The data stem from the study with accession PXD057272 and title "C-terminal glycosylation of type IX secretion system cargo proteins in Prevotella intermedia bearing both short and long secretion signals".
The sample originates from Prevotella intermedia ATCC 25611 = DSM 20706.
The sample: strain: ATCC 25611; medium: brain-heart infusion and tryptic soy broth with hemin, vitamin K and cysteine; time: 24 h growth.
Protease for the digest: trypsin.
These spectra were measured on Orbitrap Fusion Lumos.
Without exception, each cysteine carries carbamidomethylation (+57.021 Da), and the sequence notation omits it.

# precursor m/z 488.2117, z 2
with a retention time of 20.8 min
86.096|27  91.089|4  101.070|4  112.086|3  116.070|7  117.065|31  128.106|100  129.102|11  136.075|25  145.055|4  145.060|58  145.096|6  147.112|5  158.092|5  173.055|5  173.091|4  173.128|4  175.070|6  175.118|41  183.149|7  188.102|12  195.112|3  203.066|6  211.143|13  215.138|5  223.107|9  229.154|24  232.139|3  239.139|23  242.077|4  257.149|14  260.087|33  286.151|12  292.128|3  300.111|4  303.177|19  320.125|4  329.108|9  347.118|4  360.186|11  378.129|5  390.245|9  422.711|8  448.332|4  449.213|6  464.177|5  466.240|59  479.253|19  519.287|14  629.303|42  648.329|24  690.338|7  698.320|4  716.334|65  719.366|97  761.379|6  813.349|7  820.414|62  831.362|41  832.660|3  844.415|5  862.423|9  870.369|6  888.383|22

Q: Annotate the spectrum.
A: 716.33 is y5; 466.24 is y3; 145.06 is b2; 629.30 is y4; 175.12 is y1; 831.36 is y6; 260.09 is b3; 117.07 is a2; 136.08 is immonium Y; 888.38 is y7; 303.18 is y2; 286.15 is y2-NH3; 329.11 is b4-H2O; 813.35 is y6-H2O; 870.37 is y7-H2O; 175.07 is int(DS-CO); 449.21 is y3-NH3; 203.07 is int(DS); 158.09 is y1-NH3; 173.06 is int(GD); 347.12 is b4; 242.08 is b3-H2O; 698.32 is y5-H2O; 101.07 is immonium Q; 112.09 is immonium R-NH3; 292.13 is int(YQ)

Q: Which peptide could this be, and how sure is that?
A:
- SGDSYYQR [99%]

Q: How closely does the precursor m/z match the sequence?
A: Against the calculated m/z of 488.2120, the error is -0.5 ppm.

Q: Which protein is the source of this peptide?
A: Fibronectin type-III domain-containing protein (CUB97_04805, A0A2M8M8V0), residues 296 to 303; number of other genes with the same peptide: 11.

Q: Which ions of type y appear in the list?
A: y1, y2, y3, y4, y5, y6 and y7.

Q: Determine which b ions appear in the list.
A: b2, b3 and b4.